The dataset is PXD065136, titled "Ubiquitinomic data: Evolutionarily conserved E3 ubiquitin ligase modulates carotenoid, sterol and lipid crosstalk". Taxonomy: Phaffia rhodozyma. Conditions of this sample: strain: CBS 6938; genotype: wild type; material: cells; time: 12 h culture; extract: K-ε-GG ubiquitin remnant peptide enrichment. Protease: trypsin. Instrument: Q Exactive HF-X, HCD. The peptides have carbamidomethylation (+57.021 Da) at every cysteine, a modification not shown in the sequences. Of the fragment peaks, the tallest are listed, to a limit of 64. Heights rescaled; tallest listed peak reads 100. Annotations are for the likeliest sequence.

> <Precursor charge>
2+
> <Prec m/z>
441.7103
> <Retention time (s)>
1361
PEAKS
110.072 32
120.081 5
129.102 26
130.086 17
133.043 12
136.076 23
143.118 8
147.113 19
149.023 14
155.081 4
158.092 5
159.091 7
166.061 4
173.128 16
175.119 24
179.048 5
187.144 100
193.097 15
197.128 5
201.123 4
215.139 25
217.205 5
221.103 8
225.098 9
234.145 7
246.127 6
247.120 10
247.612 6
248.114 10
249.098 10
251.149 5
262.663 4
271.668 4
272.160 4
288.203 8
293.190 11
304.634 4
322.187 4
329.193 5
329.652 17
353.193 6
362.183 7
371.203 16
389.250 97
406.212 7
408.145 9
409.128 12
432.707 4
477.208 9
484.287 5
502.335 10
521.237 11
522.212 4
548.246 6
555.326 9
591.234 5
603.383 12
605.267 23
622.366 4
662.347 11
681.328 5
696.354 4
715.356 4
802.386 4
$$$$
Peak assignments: y1+ = 147.113, y4+ = 406.212, y5+ = 521.237, y6++ = 329.652, b3+ = 362.183, b4+ = 477.208, b5+ = 548.246, b6+ = 605.267, y1-H2O+ = 129.102, y1-NH3+ = 130.086, a2+ = 197.128, p-H2O++ = 432.707, H immonium = 110.072
Best hit: [Gln->pyro-Glu]-QIHDAGMK
Confidence: firm
Not ruled out: n/a
Monoisotopic mass: 881.4065 Da
Mass error: -0.6 ppm
Share of listed intensity explained: 23%
Bonds covered: 6 of 7
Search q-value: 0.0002
Taxon: Phaffia rhodozyma
Measured neutral mass: 881.406 Da